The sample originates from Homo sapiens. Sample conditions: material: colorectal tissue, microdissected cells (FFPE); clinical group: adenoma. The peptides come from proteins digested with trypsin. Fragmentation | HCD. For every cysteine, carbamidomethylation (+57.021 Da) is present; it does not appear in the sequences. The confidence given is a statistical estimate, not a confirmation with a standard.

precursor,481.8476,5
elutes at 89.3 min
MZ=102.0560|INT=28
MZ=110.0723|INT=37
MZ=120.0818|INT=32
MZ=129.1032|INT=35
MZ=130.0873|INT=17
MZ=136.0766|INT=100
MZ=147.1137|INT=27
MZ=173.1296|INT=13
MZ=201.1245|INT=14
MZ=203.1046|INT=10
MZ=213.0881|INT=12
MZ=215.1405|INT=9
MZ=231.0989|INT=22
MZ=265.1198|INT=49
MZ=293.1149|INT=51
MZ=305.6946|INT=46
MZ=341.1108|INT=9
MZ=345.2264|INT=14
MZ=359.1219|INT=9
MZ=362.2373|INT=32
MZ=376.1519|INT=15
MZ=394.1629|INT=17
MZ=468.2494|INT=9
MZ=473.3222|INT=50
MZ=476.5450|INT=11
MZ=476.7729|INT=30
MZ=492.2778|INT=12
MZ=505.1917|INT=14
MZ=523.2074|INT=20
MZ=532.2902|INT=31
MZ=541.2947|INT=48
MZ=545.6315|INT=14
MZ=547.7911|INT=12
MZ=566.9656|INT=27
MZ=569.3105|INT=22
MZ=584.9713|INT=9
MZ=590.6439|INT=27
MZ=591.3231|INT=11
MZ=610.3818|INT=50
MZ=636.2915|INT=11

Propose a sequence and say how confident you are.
{"YETELAM[+15.9949]RQSVENDIHGLRK": "secure, 99%"}

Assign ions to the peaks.
imm(Y): 136.0766
b2: 293.1149
y5: 610.3818
y4: 473.3222
a2: 265.1198
y9++: 541.2947
y5++: 305.6946
imm(H): 110.0723
y1-H2O: 129.1032
y6++: 362.2373
y9-H2O++: 532.2902
y8++: 476.7729
imm(E): 102.0560
y14+++: 566.9656
y15+++: 590.6439
y1: 147.1137
internal-ET: 231.0989
b4: 523.2074
b3: 394.1629
y1-NH3: 130.0873
b3-H2O: 376.1519
b4-H2O: 505.1917
internal-ET-H2O: 213.0881
b5: 636.2915
internal-ET-CO: 203.1046
internal-END-H2O: 341.1108
internal-END: 359.1219